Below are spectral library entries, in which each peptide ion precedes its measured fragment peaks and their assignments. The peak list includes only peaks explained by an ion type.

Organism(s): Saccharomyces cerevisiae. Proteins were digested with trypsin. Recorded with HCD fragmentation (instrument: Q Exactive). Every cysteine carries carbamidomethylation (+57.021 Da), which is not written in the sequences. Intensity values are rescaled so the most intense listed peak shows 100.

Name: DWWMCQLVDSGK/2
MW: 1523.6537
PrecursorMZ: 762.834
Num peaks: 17
129.1016 18 y(1)-18
147.1125 15 y(1)
159.0902 100 Imm-W
204.1350 9 y(2)
274.1163 48 a(2)
284.1017 20 b(2)-18
289.0950 9 int CQ
291.1669 33 y(3)
302.1134 54 b(2)
406.1908 44 y(4)
488.1850 15 b(3)
505.2567 25 y(5)
533.2237 6 int MCQL
618.3405 16 y(6)
906.4354 57 y(8)
1037.4755 56 y(9)
1223.5585 18 y(10)
Confidence in the match: high

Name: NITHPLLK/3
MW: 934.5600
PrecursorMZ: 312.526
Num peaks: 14
70.0656 32 Imm-P
84.0811 22 Imm-K-17
86.0967 100 Imm-L/I
87.0555 11 a(1)
110.0712 22 Imm-H
129.1019 26 y(1)-18
130.0859 15 y(1)-17
147.1122 29 y(1)
200.1390 13 a(2)
235.6696 8 y(4)^2
260.1963 16 y(2)
304.2000 8 y(5)^2
354.7229 26 y(6)^2
470.3323 35 y(4)
Confidence in the match: high

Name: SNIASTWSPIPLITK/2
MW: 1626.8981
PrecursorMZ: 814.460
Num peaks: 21
129.1016 3 y(1)-18
130.0854 6 y(1)-17
147.1125 7 y(1)
159.0905 4 Imm-W
183.1476 5 int PI-28
185.0550 5 b(2)-17
200.1388 23 int NI-28
202.0814 100 b(2)
211.1439 20 int PI
228.1351 8 int NI
248.1578 19 y(2)
287.1697 5 a(3)
315.1685 36 b(3)
324.2273 6 int IPL
361.2410 7 y(3)
571.3748 98 y(5)
781.5207 43 y(7)
868.5435 36 y(8)
1054.6392 25 y(9)
1242.6989 10 y(11)
1313.7571 9 y(12)
Confidence in the match: fairly high

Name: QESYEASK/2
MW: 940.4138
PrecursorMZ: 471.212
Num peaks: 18
84.0444 35 Imm-E-18
84.0811 59 Imm-K-17
101.0713 9 a(1)
102.0548 4 Imm-E
129.1019 100 y(1)-18
130.0862 29 y(1)-17
136.0753 37 Imm-Y
147.1124 48 y(1)
230.1139 5 a(2)
234.1442 25 y(2)
240.0959 6 b(2)-18
241.0811 6 b(2)-17
305.1813 30 y(3)
416.2155 6 y(4)-18
434.2219 10 y(4)
462.2065 15 precursor-18^2
597.2862 7 y(5)
684.3189 23 y(6)
Confidence in the match: high